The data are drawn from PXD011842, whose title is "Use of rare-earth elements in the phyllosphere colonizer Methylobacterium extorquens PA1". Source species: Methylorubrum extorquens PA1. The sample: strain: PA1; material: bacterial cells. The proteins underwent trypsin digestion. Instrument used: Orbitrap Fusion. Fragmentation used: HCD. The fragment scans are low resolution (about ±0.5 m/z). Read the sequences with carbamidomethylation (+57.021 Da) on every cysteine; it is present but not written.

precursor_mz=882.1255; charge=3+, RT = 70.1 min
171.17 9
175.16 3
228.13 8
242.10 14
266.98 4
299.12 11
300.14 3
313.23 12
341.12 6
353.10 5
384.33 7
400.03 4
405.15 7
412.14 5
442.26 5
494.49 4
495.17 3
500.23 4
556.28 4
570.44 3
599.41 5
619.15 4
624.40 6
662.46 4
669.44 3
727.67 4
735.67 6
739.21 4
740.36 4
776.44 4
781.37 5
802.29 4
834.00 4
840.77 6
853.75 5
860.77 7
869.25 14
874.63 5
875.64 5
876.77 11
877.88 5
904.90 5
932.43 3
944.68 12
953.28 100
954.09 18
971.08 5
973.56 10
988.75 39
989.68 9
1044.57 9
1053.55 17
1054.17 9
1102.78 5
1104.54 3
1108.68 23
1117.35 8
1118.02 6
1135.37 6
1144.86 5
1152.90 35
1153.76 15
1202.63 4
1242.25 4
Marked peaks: 175.16 [y1] | 405.15 [y3] | 662.46 [y6] | 874.63 [y8] | 973.56 [y9] | 727.67 [y13++] | 869.25 [y16++] | 953.28 [y18++] | 988.75 [y19++] | 1117.35 [y21++] | 1152.90 [y22++] | 171.17 [b2] | 242.10 [b3] | 341.12 [b4] | 412.14 [b5] | 669.44 [b7] | 1054.17 [b22-H2O++] | 313.23 [a4] | 1044.57 [b12-H2O or y20-NH3++]
Best hit: IGAVAQEAPAGPETLHEVVLAADTER - 0.99
Theoretical neutral mass: 2643.3504 Da
Share of listed intensity explained: 50%
Backbone bonds with an ion: 13 of 25
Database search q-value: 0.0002
Residues whose order the peaks leave open: I1-G2, Q6-E7, P9-A10, G11-E13, T14-E17, V19-L20, A21-D23, T24-E25